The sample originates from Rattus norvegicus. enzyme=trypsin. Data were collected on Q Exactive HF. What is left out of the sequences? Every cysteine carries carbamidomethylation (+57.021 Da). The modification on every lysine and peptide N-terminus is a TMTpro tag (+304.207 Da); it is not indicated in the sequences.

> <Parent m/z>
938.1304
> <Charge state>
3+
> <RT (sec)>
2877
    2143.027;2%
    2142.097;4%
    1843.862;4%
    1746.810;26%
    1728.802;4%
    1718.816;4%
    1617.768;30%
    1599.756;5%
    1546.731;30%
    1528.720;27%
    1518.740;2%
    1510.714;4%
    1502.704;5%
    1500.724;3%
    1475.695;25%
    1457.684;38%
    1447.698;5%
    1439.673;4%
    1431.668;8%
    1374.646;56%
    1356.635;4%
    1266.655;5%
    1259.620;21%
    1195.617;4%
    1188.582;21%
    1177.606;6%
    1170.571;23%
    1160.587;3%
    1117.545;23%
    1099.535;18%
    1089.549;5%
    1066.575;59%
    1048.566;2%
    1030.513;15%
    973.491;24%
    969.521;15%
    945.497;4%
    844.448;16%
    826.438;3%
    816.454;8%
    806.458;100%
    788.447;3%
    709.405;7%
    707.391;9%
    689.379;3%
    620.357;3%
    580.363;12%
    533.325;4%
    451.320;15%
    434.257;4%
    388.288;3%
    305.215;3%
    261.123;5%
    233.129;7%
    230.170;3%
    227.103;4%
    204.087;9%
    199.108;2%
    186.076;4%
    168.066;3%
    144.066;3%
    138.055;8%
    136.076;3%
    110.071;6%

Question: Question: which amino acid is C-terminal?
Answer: Lysine, written K.

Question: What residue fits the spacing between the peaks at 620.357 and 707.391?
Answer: Difference 87.034, in line with serine (S) (residue mass 87.032).

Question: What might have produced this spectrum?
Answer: EVSSHEGSAADTAAEPYPEEK 99%

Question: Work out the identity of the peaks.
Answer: y4 (806.46), y6 (1066.58), b11 (1374.65), b12-H2O (1457.68), b14 (1617.77), b13 (1546.73), b13-H2O (1528.72), b15 (1746.81), b12 (1475.70), b6 (973.49), b8 (1117.55), b9-H2O (1170.57), b10 (1259.62), b9 (1188.58), b8-H2O (1099.54), b5 (844.45), b7 (1030.51), y1 (451.32), y5 (969.52), y2 (580.36), b4 (707.39), a5 (816.45), PY-CO internal (233.13), y3 (709.41), y7-H2O (1177.61), H immonium (110.07), a8 (1089.55), b14-H2O (1599.76), PY internal (261.12), y8 (1266.66), a12 (1447.70), b1 (434.26), EP internal (227.10), b11-H2O (1356.64), b16 (1843.86), y7 (1195.62), a15 (1718.82), a6 (945.50), b15-H2O (1728.80), b2 (533.33), intact tag (305.22), b3 (620.36), y4-H2O (788.45), b5-H2O (826.44), Y immonium (136.08), b4-H2O (689.38), a9 (1160.59), a13 (1518.74), y6-H2O (1048.57), EP-CO internal (199.11)

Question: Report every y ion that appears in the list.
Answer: y1, y2, y3, y4, y5, y6, y7 and y8.

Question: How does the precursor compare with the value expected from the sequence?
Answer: The calculated m/z equals 938.1305; accordingly, the error equals -0.1 ppm.

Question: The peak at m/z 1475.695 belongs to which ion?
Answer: For m/z 1475.695, the assignment is b12: the first 12 residues (EVSSHEGSAADT), charge 1+.

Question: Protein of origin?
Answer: Calcium uptake protein 1, mitochondrial (Micu1, Q6P6Q9), residues 81 to 101.